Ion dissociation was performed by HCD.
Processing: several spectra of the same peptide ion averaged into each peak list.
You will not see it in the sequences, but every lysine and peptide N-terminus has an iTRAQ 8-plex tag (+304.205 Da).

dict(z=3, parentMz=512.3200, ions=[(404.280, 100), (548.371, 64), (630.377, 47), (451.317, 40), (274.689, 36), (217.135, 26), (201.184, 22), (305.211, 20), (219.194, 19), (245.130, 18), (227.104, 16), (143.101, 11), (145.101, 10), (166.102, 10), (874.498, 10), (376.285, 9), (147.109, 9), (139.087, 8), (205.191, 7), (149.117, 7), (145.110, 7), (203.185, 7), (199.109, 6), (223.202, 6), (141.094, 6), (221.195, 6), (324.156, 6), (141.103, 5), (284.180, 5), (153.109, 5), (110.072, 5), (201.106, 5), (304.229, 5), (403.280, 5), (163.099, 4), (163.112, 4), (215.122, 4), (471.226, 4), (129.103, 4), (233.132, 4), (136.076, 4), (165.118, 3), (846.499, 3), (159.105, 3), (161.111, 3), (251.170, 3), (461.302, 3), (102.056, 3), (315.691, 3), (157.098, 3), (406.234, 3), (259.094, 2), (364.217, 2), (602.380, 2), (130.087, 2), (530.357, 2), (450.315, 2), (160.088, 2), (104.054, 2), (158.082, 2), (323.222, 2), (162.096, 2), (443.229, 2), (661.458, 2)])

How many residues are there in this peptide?
It has 8 residues.

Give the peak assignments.
102.056 [imm(E)], 199.109 [int. PE-CO], 217.135 [int. PF-CO], 227.104 [int. PE], 245.130 [int. PF], 274.689 [y2^2+], 305.211 [whole tag], 324.156 [int. PEP], 376.285 [a1], 404.280 [b1], 451.317 [y1], 471.226 [int. PEPF], 530.357 [y2-H2O], 548.371 [y2], 602.380 [a3], 630.377 [b3], 661.458 [y3], 846.499 [a5], 874.498 [b5]

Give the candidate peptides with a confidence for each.
VPEPFIPK
Match confidence: confident, 99%